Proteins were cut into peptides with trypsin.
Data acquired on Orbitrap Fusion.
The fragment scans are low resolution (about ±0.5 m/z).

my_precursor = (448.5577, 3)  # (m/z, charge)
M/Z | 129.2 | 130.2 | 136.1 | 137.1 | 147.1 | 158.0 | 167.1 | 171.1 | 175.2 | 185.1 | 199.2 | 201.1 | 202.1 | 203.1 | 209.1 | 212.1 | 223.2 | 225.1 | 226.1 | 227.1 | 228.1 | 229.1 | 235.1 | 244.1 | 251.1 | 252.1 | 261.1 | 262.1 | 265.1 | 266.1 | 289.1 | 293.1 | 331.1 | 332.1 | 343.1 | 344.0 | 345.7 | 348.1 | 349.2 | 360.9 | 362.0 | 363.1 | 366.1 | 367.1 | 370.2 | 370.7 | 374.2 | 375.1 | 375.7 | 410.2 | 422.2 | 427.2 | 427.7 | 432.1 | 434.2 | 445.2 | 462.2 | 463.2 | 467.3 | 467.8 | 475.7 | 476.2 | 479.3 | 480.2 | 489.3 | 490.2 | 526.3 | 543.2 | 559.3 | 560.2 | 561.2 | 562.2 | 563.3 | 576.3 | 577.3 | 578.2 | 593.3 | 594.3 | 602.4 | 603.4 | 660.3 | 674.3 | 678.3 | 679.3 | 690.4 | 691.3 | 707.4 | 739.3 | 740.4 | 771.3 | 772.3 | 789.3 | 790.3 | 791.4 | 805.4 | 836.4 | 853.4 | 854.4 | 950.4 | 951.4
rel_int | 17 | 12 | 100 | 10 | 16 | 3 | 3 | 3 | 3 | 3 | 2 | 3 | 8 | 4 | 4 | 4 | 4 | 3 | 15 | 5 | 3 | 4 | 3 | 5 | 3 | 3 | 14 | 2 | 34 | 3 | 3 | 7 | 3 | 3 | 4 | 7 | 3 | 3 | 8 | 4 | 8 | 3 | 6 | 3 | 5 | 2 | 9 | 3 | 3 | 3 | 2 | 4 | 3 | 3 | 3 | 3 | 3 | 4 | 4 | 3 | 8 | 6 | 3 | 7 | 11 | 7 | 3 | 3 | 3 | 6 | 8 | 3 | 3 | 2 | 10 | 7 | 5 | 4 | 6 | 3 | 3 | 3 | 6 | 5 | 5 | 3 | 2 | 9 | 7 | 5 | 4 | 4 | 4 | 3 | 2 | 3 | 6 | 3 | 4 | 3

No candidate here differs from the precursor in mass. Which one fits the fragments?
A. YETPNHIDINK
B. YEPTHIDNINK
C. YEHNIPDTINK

Answer: A (YETPNHIDINK).

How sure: high, 99%
Peak labels: 129.2 = y1-H2O+, 136.1 = immonium Y, 147.1 = y1+, 261.1 = y2+, 265.1 = a2+, 293.1 = b2+, 366.1 = a3+, 374.2 = y3+, 375.1 = y3+ isotope, 475.7 = y8++, 489.3 = y4+, 577.3 = a5+, 602.4 = y5+, 603.4 = y5+ isotope, 739.3 = y6+, 853.4 = y7+, 854.4 = y7+ isotope, 950.4 = y8+, 951.4 = y8+ isotope